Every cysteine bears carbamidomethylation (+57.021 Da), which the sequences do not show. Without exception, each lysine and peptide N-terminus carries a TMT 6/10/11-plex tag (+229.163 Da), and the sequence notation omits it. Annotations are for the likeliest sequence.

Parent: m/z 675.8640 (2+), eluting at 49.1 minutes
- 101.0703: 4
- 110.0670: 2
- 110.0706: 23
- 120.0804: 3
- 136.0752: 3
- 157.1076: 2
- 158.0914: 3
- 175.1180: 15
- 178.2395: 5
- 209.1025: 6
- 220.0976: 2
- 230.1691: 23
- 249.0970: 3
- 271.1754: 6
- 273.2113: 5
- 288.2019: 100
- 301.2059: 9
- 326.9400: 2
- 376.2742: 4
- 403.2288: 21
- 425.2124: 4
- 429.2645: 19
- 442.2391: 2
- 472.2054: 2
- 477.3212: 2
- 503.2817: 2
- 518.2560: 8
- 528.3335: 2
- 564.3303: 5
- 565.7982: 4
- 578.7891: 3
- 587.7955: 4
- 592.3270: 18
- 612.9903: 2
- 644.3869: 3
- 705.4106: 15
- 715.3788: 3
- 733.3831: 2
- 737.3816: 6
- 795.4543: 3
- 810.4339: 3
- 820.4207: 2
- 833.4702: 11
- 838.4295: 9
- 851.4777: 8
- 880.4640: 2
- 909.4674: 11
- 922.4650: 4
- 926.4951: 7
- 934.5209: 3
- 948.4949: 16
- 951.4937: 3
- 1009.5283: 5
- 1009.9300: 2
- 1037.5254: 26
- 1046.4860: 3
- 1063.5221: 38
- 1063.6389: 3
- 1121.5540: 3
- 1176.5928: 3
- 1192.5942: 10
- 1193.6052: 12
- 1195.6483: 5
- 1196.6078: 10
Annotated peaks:
101.0703  immonium Q
136.0752  immonium Y
157.1076  y1-H2O
158.0914  y1-NH3
175.1180  y1
230.1691  whole tag
271.1754  y2-NH3
273.2113  a1
288.2019  y2
301.2059  b1
403.2288  y3
429.2645  b2
472.2054  internal-LQN(+0.98)D
518.2560  y4
564.3303  a3
592.3270  b3
705.4106  b4
833.4702  b5
922.4650  y7
948.4949  b6
1046.4860  b7-NH3
1063.5221  b7
Interpretation: AQYLQN(+0.98)DIR
Match probability: 99%
Alternative assignments: n/a
Chemical formula: C56[13C]4H96N15[15N]O19
Theoretical neutral mass: 1349.7142 Da
Share of listed intensity explained: 60%
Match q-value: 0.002
Source protein: DSBA-like thioredoxin domain-containing protein (GSTK1, A0ABI7Y9V5)
Residues: 63-71
Protein's organism: Felis catus
Residues whose order the peaks leave open: none

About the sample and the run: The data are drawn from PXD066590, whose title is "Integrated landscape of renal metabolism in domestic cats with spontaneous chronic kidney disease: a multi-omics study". Species sampled: Felis catus. Protein cleavage by trypsin. The instrument was Orbitrap Fusion Lumos.